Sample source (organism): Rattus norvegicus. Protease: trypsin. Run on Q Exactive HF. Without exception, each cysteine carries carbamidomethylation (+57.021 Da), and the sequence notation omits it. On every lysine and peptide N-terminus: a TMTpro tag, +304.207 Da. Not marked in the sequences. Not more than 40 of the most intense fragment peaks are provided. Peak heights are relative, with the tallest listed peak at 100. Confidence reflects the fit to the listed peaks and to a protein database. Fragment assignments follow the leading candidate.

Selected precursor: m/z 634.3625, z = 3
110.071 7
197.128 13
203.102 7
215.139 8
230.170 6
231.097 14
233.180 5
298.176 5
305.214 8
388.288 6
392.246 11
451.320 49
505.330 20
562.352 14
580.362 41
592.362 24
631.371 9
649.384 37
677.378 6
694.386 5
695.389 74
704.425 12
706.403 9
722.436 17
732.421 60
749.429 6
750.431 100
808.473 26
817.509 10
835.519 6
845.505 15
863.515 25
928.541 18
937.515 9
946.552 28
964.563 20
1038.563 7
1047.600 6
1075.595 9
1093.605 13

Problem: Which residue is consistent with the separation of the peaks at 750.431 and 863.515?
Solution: Observed difference: 113.084. Matching residue: leucine or isoleucine (L/I). Residue mass: 113.084.

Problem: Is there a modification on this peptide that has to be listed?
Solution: None to report.

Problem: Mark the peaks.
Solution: 750.43 = b5, 695.39 = y3, 732.42 = b5-H2O, 451.32 = y1, 580.36 = y2, 649.38 = b4, 946.55 = b7-H2O, 808.47 = y4, 863.52 = b6, 592.36 = b3, 964.56 = b7, 505.33 = b2, 722.44 = a5, 845.51 = b6-H2O, 231.10 = int. TE, 562.35 = y2-H2O, 1093.61 = b8, 197.13 = int. TL-H2O, 392.25 = b1, 631.37 = b4-H2O, 1075.60 = b8-H2O, 937.52 = y5, 305.21 = tag ion, 215.14 = int. TL, 203.10 = int. TE-CO, 1038.56 = y6, 677.38 = y3-H2O, 835.52 = a6

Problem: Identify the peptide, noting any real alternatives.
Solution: SLSGTLTELDEK (confident)

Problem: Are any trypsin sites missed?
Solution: None present.

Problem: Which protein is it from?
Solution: Dystonin (Dst, A0A8I5ZQD4), residues 4840 to 4851 (not unique: other genes encoding it, 1).

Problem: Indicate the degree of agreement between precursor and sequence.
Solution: The calculated m/z is 634.3623, so the error is +0.3 ppm.

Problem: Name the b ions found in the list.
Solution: b1, b2, b3, b4, b5, b6, b7 and b8.